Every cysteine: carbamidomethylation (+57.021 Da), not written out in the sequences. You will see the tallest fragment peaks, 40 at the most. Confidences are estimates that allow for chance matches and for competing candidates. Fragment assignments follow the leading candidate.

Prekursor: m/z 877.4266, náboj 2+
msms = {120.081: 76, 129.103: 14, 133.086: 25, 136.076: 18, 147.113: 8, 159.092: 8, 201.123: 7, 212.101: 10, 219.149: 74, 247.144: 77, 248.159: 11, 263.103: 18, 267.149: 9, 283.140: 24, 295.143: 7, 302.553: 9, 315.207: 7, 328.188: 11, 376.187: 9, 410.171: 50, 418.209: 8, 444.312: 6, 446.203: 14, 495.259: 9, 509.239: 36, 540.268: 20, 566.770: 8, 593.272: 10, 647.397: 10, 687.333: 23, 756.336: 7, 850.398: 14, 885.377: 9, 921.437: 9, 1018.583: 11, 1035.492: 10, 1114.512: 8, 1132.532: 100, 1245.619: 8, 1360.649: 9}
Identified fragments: 147.113 y1 +K | 248.159 y2 +T | 540.268 y4 +YE | 687.333 y5 +F | 850.398 y6 +Y | 921.437 y7 +A | 1132.532 y9 +PN | 566.770 y9++ | 1245.619 y10 +I | 1360.649 y11 +D | 247.144 b2 +VF | 509.239 b4 +FD | 129.103 y1-H2O | 1114.512 y9-H2O | 219.149 a2 | 212.101 int. PN | 263.103 int. FD | 267.149 int. FF-CO | 283.140 int. PNA | 295.143 int. FF | 376.187 int. FDI | 410.171 int. FFD | 446.203 int. PNAY | 593.272 int. PNAYF | 756.336 int. PNAYFY | 120.081 imm F | 136.076 imm Y
Putative IDs:
* VFFDIPNAYFYETK (99%)
Mods: none; Molecular formula: C87H116N16O23; Theoretical neutral mass: 1752.8399 Da; Share of listed intensity explained: 84%; Bonds covered: 10 of 13; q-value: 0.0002; Measured neutral mass: 1752.839 Da

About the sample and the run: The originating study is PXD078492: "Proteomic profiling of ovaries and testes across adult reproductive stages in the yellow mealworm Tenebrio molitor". The sample was obtained from Tenebrio molitor. The sample: material: ovary; time: 1 days post-eclosion. The protease used was trypsin. The measurements used Q Exactive HF as the mass spectrometer and HCD for fragmentation.